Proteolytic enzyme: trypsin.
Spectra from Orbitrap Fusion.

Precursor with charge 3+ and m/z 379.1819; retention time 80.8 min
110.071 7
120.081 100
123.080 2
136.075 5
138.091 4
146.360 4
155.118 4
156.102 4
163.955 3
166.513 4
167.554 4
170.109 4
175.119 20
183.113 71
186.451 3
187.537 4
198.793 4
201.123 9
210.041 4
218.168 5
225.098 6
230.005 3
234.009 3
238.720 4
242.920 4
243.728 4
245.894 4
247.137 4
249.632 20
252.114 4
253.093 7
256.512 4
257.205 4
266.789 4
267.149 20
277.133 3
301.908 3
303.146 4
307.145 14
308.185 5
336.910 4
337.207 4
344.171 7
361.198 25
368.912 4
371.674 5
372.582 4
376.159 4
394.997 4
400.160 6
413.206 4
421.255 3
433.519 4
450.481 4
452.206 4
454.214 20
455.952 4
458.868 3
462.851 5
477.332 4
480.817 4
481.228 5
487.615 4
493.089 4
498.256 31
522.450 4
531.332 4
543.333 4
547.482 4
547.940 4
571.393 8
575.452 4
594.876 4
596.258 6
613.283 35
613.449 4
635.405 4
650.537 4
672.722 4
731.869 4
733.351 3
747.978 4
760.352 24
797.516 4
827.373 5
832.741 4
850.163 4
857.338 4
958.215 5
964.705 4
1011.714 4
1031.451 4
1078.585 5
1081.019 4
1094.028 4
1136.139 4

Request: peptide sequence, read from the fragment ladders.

The precursor has m/z 379.1819 and charge 3+, which gives a neutral mass of 1134.524 Da.

Starting from water plus a proton (19.018), the y series reads from the C-terminus:
y1 175.119: +156.101 = R
y2 361.198: +186.079 = W
y3 498.256: +137.058 = H
y4 613.283: +115.027 = D
y5 760.352: +147.069 = F
From the last y ion up to MH+: 375.18 = unidentified residues

Partial sequence: {375.18}FDHWR.

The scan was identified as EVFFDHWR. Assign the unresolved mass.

EVF accounts for the 375.18 gap (calc. 375.179).
Whole peptide: calculated 1134.525 Da, measured 1134.524.

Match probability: 0.99
Peaks accounted for:
F immonium 120.081
y4 613.283
y3 498.256
y2 361.198
y5 760.352
y3++ 249.632
y6++ 454.214
y1 175.119
y4++ 307.145
a2 201.123
y2-NH3 344.171
internal-DH 253.093
H immonium 110.071
internal-FDH 400.160
internal-DH-CO 225.098
y4-NH3 596.258
y3-NH3 481.228
y5-H2O++ 371.674
y6+++ 303.146